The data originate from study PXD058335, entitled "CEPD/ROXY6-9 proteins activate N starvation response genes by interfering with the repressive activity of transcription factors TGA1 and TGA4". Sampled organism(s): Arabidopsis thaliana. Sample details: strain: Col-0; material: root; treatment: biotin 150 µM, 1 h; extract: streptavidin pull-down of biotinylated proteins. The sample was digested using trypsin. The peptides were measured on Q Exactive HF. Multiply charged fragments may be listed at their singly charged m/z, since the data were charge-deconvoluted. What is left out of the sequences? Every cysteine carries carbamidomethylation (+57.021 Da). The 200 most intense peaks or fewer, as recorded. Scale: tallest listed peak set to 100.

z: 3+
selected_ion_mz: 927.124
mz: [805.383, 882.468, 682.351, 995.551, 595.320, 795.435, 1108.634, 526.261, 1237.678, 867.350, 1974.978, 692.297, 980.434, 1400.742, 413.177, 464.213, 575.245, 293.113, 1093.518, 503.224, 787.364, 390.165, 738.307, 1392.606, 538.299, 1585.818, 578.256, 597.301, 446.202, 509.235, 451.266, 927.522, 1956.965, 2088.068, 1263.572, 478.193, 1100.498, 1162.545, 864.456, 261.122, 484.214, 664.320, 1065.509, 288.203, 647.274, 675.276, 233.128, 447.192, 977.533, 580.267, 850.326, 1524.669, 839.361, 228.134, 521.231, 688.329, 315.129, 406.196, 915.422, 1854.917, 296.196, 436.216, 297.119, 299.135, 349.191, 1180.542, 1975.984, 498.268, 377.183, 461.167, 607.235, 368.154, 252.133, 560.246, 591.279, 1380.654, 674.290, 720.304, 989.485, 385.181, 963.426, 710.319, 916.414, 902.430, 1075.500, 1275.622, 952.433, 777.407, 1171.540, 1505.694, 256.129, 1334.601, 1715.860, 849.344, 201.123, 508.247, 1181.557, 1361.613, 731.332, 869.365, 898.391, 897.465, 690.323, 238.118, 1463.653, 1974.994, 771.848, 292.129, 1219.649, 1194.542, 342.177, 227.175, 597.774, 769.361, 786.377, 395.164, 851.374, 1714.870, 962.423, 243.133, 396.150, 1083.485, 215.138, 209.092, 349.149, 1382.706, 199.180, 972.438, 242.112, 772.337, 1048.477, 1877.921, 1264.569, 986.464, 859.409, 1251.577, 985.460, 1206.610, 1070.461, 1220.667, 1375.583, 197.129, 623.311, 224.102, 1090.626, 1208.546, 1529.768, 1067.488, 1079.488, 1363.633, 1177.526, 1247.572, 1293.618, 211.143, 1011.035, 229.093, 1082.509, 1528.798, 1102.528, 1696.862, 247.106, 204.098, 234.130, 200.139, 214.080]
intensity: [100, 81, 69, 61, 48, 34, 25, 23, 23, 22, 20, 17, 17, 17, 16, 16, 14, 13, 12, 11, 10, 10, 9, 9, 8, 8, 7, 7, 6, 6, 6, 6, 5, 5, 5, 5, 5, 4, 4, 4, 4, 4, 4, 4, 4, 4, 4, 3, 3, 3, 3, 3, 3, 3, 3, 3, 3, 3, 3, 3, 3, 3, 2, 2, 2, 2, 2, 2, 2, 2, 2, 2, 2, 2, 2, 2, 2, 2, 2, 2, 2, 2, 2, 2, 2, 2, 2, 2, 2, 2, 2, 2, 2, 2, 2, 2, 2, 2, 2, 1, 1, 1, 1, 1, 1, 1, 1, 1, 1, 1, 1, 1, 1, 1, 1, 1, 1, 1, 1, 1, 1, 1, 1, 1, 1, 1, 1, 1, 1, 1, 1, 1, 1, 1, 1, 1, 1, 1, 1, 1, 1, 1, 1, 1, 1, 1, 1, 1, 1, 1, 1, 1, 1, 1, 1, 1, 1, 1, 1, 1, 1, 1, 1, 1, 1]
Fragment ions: 288.203 y2 | 451.266 y3 | 538.299 y4 | 595.320 y5 | 682.351 y6 | 795.435 y7 | 882.468 y8 | 995.551 y9 | 1108.634 y10 | 1237.678 y11 | 1400.742 y12 | 1528.798 y13 | 1585.818 y14 | 1714.870 y15 | 1877.921 y16 | 1974.978 y17 | 2088.068 y18 | 209.092 b2 | 377.183 b4 | 464.213 b5 | 521.231 b6 | 578.256 b7 | 692.297 b8 | 805.383 b9 | 902.430 b10 | 1194.542 b12 | 864.456 y8-H2O | 977.533 y9-H2O | 1090.626 y10-H2O | 1696.862 y15-H2O | 1956.965 y17-H2O | 446.202 b5-H2O | 503.224 b6-H2O | 560.246 b7-H2O | 674.290 b8-H2O | 675.276 b8-NH3 | 1048.477 b11-NH3 | 1177.526 b12-NH3 | 1361.613 b14-H2O | 1524.669 b15-H2O | 252.133 a3 | 436.216 a5 | 199.180 int(IL-CO) | 200.139 int(NL-CO) | 201.123 int(LS) | 211.143 int(LP) | 215.138 int(EI-CO) | 224.102 int(PSG-H2O) | 227.175 int(IL) | 228.134 int(NL) | 229.093 int(GGN) | 233.128 int(PY-CO) | 238.118 int(APS-H2O) | 242.112 int(PSG) | 243.133 int(EI) | 256.129 int(APS) | 261.122 int(PY) | 292.129 int(QY) | 293.113 int(YE) | 297.119 int(EGQ-H2O) | 299.135 int(PSGG) | 315.129 int(EGQ) | 342.177 int(GGNL) | 349.149 int(GQY) | 390.165 int(PYE) | 406.196 int(YEI) | 413.177 int(PSGGN) | 478.193 int(YEGQ) | 526.261 int(PSGGNL) | 575.245 int(PYEGQ) | 738.307 int(PYEGQY) | 234.130 int(PY-CO) iso1 | 1715.860 y15 iso1 | 1975.984 y17 iso1
Candidate sequences:
#1 (-17.03)-QPAPSGGNLPYEGQYEILSLSGSYIR - high, 99%
Elemental formula: C125H187N31O41
Theoretical neutral mass: 2778.3501 Da
Matched intensity: 77%
Bond coverage: 22 of 25
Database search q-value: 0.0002
Precursor neutral mass: 2778.350 Da
Order taken from the database: Q1-P2, A3-P4, I25-R26